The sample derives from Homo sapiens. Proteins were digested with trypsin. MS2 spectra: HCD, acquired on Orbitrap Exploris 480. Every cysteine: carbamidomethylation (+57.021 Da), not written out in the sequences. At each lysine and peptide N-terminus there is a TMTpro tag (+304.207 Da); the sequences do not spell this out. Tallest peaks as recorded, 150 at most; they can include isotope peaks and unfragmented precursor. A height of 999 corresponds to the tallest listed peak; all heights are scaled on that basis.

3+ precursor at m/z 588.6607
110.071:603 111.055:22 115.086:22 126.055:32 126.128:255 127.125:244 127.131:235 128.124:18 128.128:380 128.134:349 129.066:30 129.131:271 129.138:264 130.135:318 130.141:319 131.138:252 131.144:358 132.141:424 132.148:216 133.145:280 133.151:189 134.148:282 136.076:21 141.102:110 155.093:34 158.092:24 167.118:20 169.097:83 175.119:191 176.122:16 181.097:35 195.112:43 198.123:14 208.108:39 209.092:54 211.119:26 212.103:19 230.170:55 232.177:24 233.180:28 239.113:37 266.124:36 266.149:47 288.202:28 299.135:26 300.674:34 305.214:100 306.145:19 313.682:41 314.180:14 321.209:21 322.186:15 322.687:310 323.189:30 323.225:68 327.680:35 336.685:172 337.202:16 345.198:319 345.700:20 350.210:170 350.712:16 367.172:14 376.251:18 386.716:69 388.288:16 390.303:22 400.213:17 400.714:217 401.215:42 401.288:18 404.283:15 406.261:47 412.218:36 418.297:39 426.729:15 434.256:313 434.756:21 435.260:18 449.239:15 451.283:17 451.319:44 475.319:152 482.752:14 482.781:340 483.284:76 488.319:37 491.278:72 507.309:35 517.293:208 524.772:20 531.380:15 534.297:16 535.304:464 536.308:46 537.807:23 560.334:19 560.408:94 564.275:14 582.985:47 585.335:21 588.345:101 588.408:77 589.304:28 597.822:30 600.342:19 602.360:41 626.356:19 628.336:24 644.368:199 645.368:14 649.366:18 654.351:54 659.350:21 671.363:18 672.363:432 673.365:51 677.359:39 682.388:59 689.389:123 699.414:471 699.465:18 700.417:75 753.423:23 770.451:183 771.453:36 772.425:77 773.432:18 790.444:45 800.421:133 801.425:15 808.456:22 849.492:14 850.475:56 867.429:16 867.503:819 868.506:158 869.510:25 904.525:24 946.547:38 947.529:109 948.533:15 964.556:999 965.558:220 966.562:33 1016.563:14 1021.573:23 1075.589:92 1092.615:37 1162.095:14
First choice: Q[+0.9840]THQPPAPNSLIR [99%]
Molecular formula: C71[13C]7H127N21[15N]2O23
Theoretical neutral mass: 1762.9651 Da
Precursor error: -2.7 ppm
Share of listed intensity explained: 83%
Bond coverage: 12 of 12
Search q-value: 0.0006
Species: Homo sapiens
Measured neutral mass: 1762.960 Da
Stretches of unproven order: none
Marked peaks: y9 (964.556); y8 (867.503); imm H (110.071); y6 (699.414); b2 (535.304); b3 (672.363); tag reporter (132.141); tag reporter (128.128); tag reporter (131.144); tag reporter (128.134); y9(2+) (482.781); tag reporter (130.141); tag reporter (130.135); b1 (434.256); tag reporter (134.148); tag reporter (133.145); tag reporter (129.131); tag reporter (129.138); tag reporter (126.128); tag reporter (131.138); tag reporter (127.125); tag reporter (127.131); y9 isotope (965.558); b4(2+) (400.714); tag reporter (132.148); b2-H2O (517.293); a3 (644.368); y1 (175.119); tag reporter (133.151); y7 (770.451); b3(2+) (336.685); y6(2+) (350.210); y8 isotope (868.506); b4 (800.421); PA-CO internal (141.102); y9-NH3 (947.529); cleaved tag (305.214); y10-NH3 (1075.589); PA internal (169.097); a4 (772.425); y9(2+) isotope (483.284); y6 isotope (700.417); y6-NH3 (682.388); y8-NH3 (850.475); b3-H2O (654.351); b3 isotope (673.365); parent-NH3(3+) (582.985); a1 (406.261); PPA internal (266.149); b2 isotope (536.308); PP internal (195.112); b4(2+) isotope (401.215); y5 (602.360); y9-H2O (946.547); y4 (488.319); y10 (1092.615); TH internal (239.113); HQ internal (266.124); PNSL internal (412.218); y7 isotope (771.453); b3-H2O(2+) (327.680); a2 (507.309); y9 2nd isotope (966.562); y2 (288.202); TH-CO internal (211.119); PNS internal (299.135); y8 2nd isotope (869.510); y1-NH3 (158.092); y10-H2O(2+) (537.807); y7-NH3 (753.423); y5-NH3 (585.335); PP-CO internal (167.118); b7-NH3(2+) (524.772); PN internal (212.103); tag reporter (128.124); b1 isotope (435.260); a4 isotope (773.432); y3 (401.288); y1 isotope (176.122); y6(2+) isotope (350.712); b4 isotope (801.425); y9-NH3 isotope (948.533); b5(2+) (449.239); a3 isotope (645.368); THQ internal (367.172); PPAPNS internal (564.275); y8-H2O (849.492)